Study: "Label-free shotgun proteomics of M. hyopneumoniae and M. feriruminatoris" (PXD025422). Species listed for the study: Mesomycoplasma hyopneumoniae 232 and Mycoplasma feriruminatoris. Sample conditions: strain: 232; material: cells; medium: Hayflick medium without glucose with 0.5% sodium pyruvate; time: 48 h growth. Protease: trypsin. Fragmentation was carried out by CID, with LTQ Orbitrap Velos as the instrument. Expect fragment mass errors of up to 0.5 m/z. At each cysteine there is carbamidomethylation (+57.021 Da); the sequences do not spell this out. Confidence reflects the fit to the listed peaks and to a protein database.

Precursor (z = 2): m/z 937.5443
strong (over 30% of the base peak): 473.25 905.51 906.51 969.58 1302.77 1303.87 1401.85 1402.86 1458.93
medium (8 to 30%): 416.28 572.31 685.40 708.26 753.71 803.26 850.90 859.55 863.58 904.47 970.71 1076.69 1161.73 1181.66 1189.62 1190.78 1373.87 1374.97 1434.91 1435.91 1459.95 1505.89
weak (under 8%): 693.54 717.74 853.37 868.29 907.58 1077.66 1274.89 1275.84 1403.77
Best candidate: GVIVAPRPDGNILVGPTAK 99%
Formula: C84H144N24O24; Calculated monoisotopic mass: 1873.0785 Da; Mass error: -2.4 ppm; Share of listed intensity explained: 87%; Bond coverage: 11 of 18; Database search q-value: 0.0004; Source protein: Glycerol-3-phosphate dehydrogenase (glpD, Q5ZZV1); Position in protein: 262-280; Species: Mesomycoplasma hyopneumoniae; Neutral mass: 1873.074 Da; Order taken from the database: G1-V2, P6-R7, P8-D9, G10-N11, P16-K19
Peaks accounted for: 416.28 -> y4, 473.25 -> y5, 572.31 -> y6, 685.40 -> y7, 969.58 -> y10, 1181.66 -> y12, 1434.91 -> y14, 717.74 -> y14²⁺, 1505.89 -> y15, 753.71 -> y15²⁺, 803.26 -> y16²⁺, 859.55 -> y17²⁺, 693.54 -> b7, 905.51 -> b9, 1076.69 -> b11, 1189.62 -> b12, 1302.77 -> b13, 1401.85 -> b14, 1458.93 -> b15, 1274.89 -> a13, 1373.87 -> a14, 906.51 -> b9 M+1, 970.71 -> y10 M+1, 1077.66 -> b11 M+1, 1190.78 -> b12 M+1, 1303.87 -> b13 M+1, 1402.86 -> b14 M+1, 1435.91 -> y14 M+1, 1459.95 -> b15 M+1